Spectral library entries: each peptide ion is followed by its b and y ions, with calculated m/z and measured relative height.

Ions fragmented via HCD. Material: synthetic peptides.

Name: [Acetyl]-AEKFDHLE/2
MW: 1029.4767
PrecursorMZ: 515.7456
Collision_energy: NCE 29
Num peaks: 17
148.06 12 y1
243.10 3 b2
261.14 36 y2
371.19 2 b3
385.68 100 b6++
394.70 13 y6++
398.20 13 y3
442.22 25 b7++
459.22 9 y7++
513.23 13 y4
518.26 5 b4
633.29 25 b5
660.30 32 y5
770.35 81 b6
788.39 16 y6
883.43 2 b7
917.44 9 y7

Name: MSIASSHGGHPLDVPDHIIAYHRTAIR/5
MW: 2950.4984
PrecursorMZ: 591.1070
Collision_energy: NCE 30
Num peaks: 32
175.12 12 y1
219.08 30 b2
332.16 8 b3
357.67 3 b7++
450.93 18 y11+++
494.28 12 y8++
521.62 44 y13+++
550.82 55 y9++
554.65 45 y14+++
580.27 15 b17+++
592.99 2 y15+++
607.36 32 y10++
630.68 3 y16+++
645.80 7 b13++
663.03 44 y17+++
675.89 46 y11++
695.33 6 b14++
714.32 2 b7
733.40 15 y12++
746.73 18 y20+++
781.93 100 y13++
792.42 12 y21+++
801.37 9 b16++
821.43 9 y22+++
831.47 27 y14++
850.44 28 y23+++
874.12 53 y24+++
888.98 39 y15++
945.52 7 y16++
965.43 2 b10
994.05 25 y17++
1119.60 2 y20++

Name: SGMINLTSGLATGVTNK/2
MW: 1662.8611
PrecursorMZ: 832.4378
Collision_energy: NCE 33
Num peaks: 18
145.06 2 b2
147.11 9 y1
261.16 17 y2
276.10 61 b3
362.20 37 y3
389.19 10 b4
461.27 5 y4
503.23 13 b5
518.29 25 y5
616.31 18 b6
619.34 38 y6
690.38 32 y7
803.46 5 y8
860.48 34 y9
947.52 64 y10
1048.56 100 y11
1161.65 24 y12
1275.69 45 y13

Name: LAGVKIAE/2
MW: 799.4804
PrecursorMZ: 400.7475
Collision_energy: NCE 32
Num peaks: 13
148.06 25 y1
185.13 57 b2
219.10 12 y2
242.15 15 b3
332.18 4 y3
341.22 8 b4
460.28 43 y4
469.31 100 b5
559.34 9 y5
582.40 4 b6
616.37 44 y6
653.43 4 b7
687.40 43 y7

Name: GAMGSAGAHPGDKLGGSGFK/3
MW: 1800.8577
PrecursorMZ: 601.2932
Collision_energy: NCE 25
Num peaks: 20
129.07 4 b2
147.11 3 y1
260.11 4 b3
294.18 2 y2
317.13 3 b4
404.16 2 b5
475.20 1 b6
531.78 6 y11++
552.28 3 y6
600.31 5 y12++
635.83 2 y13++
664.34 26 y14++
665.36 1 y7
699.86 25 y15++
740.31 2 b9
743.38 31 y16++
771.89 100 y17++
828.38 4 b19++
837.41 34 y18++
1062.56 6 y11

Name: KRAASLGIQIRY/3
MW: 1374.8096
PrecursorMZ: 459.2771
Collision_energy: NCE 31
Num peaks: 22
182.08 55 y1
257.66 3 b5++
285.20 2 b2
290.17 3 y4++
314.20 5 b6++
338.18 12 y2
342.71 9 b7++
346.71 4 y5++
399.25 8 b8++
427.28 5 b4
451.27 37 y3
463.28 2 b9++
514.31 9 b5
579.32 100 y4
597.88 3 b11++
627.39 14 b6
684.42 64 b7
692.41 14 y5
749.43 41 y6
797.50 9 b8
862.51 2 y7
925.56 2 b9

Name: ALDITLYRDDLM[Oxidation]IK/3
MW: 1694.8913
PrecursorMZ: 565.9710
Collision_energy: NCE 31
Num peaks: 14
147.11 13 y1
185.13 26 b2
260.20 11 y2
300.16 16 b3
407.23 2 y3
520.32 6 y4
535.27 4 y8++
591.81 6 y9++
635.34 3 y5
642.34 26 y10++
698.88 26 y11++
756.39 100 y12++
812.93 6 y13++
1069.53 3 y8

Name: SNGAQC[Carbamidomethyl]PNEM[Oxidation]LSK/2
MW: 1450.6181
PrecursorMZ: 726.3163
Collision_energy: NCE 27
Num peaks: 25
147.11 8 y1
202.08 13 b2
234.14 14 y2
259.10 26 b3
330.14 21 b4
347.23 10 y3
417.70 3 y7++
458.20 16 b5
494.26 8 y4
497.72 6 y8++
561.75 13 y9++
597.27 4 y10++
618.23 11 b6
623.31 4 y5
625.78 10 y11++
682.80 3 y12++
737.35 4 y6
834.40 100 y7
958.37 2 b9
994.43 80 y8
1122.49 28 y9
1193.53 6 y10
1218.49 2 b11
1250.55 10 y11
1305.52 1 b12

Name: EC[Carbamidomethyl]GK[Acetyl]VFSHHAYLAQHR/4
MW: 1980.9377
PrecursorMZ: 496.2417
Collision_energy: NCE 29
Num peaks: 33
156.59 4 y2++
175.12 26 y1
220.62 2 y3++
256.14 11 y4++
290.08 11 b2
312.18 32 y2
312.68 11 y5++
332.51 6 y8+++
378.20 13 y9+++
394.21 2 y6++
407.21 23 y10+++
429.73 13 y7++
440.24 47 y3
456.23 59 y11+++
489.25 51 y12+++
498.26 44 y8++
511.27 75 y4
517.21 2 b4
545.95 25 y13+++
564.96 99 y14+++
566.79 31 y9++
598.27 19 b10++
610.31 61 y10++
616.28 2 b5
618.31 14 y15+++
624.36 43 y5
679.80 14 b11++
683.84 100 y11++
733.38 100 y12++
736.34 2 b12++
787.42 35 y6
858.46 33 y7
995.52 19 y8

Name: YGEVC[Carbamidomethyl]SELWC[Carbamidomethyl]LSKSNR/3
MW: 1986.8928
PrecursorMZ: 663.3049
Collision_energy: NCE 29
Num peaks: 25
175.12 5 y1
221.09 31 b2
289.16 2 y2
350.13 40 b3
376.19 8 y3
432.72 4 y7++
449.20 7 b4
504.29 4 y4
525.76 12 y8++
582.30 14 y9++
591.32 16 y5
609.23 1 b5
646.82 10 y10++
690.34 41 y11++
704.40 12 y6
770.36 100 y12++
819.89 47 y13++
864.44 26 y7
884.41 19 y14++
912.92 46 y15++
1050.51 19 y8
1163.60 6 y9
1292.64 2 y10
1379.67 4 y11
1539.70 2 y12

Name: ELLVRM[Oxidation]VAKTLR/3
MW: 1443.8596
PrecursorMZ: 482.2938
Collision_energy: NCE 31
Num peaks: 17
175.12 11 y1
243.13 21 b2
259.18 3 y4++
288.20 3 y2
294.70 8 y5++
344.23 5 y6++
356.22 5 b3
389.25 36 y3
455.29 72 b4
495.80 17 y8++
517.35 40 y4
545.33 40 y9++
588.38 33 y5
601.87 100 y10++
658.42 17 y11++
687.45 4 y6
758.42 4 b6

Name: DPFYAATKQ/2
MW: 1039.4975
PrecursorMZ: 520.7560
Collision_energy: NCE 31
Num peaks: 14
147.08 45 y1
213.09 71 b2
275.17 45 y2
360.16 82 b3
376.22 33 y3
447.26 44 y4
463.24 17 y8++
518.29 100 y5
523.22 17 b4
594.26 13 b5
665.29 9 b6
681.36 85 y6
766.34 5 b7
828.43 41 y7

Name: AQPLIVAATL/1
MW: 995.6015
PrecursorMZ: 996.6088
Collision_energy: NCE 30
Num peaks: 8
200.10 72 b2
297.16 44 b3
410.24 90 b4
523.32 100 b5
622.39 54 b6
693.43 44 b7
764.47 21 b8
797.51 18 y8